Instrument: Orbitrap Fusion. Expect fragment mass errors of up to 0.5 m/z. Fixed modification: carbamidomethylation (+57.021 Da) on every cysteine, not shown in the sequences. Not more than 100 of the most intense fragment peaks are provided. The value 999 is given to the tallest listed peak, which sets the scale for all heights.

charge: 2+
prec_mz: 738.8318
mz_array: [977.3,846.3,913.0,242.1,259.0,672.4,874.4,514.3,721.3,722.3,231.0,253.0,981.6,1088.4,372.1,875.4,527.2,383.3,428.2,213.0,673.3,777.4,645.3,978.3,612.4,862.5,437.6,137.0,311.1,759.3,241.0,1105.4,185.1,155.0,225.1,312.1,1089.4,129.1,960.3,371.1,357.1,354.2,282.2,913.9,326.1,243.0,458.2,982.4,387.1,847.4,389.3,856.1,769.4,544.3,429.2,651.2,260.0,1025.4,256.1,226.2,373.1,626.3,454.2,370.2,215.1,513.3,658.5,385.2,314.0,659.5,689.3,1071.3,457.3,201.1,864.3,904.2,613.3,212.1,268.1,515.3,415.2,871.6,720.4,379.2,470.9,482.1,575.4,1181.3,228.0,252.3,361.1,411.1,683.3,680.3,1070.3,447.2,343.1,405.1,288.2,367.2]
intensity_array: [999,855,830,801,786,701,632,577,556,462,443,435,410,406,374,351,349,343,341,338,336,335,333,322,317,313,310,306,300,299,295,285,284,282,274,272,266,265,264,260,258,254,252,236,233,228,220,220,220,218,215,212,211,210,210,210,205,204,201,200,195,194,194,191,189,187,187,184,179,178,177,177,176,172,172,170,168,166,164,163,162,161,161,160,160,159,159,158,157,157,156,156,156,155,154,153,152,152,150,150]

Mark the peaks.
m/z 155.0: y(1)+
m/z 256.1: y(2)+
m/z 370.2: y(3)+
m/z 457.3: y(4)+
m/z 514.3: y(5)+
m/z 645.3: y(6)+
m/z 759.3: y(7)+
m/z 846.3: y(8)+
m/z 977.3: y(9)+
m/z 1105.4: y(10)+
m/z 259.0: b(2)+
m/z 372.1: b(3)+
m/z 137.0: y(1)-H2O+
m/z 960.3: y(9)-NH3+
m/z 241.0: b(2)-H2O+
m/z 354.2: b(3)-H2O+
m/z 482.1: b(4)-H2O+
m/z 231.0: a(2)+
m/z 515.3: y(5)+ 13C
m/z 847.4: y(8)+ 13C
m/z 978.3: y(9)+ 13C

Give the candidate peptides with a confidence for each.
EEIQMSNMGSNTK(+8), 99%